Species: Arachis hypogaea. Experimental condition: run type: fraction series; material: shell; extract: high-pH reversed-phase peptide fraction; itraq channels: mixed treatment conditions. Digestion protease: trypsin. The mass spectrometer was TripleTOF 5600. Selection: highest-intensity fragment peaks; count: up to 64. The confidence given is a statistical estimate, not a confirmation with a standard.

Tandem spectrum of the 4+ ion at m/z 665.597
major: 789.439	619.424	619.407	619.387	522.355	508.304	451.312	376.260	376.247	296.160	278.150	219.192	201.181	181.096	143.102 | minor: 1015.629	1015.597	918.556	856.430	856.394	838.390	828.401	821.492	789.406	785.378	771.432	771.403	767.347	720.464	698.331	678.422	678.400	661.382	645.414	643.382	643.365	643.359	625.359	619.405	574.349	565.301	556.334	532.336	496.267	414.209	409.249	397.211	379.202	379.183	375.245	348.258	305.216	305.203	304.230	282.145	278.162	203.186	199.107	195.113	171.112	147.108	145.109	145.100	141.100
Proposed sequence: [iTRAQ8plex]-APTSQPPTLSSDSAPPTTPAK[iTRAQ8plex] [0.99]
Mods: an iTRAQ 8-plex tag on the N-terminus and an iTRAQ 8-plex tag on K21
Calculated monoisotopic mass: 2658.4326 Da
Intensity explained: 47%
Backbone bonds with an ion: 11 of 20
Neutral mass: 2658.359 Da
Peak labels: 376.247 [b_1]; 789.439 [b_5]; 619.407 [y_3]; 296.160 [PPT internal]; 451.312 [y_1]; 508.304 [y_7++]; 522.355 [y_2]; 278.150 [PPT-H2O internal]; 305.216 [tag ion]; 918.556 [y_6]; 771.432 [b_5-H2O]; 397.211 [PPTT internal]; 348.258 [a_1]; 409.249 [PPTL internal]; 661.382 [b_4]; 565.301 [PPTTPA internal]; 574.349 [b_3]; 556.334 [b_3-H2O]; 720.464 [y_4]; 821.492 [y_5]; 1015.597 [y_7]; 643.365 [b_4-H2O]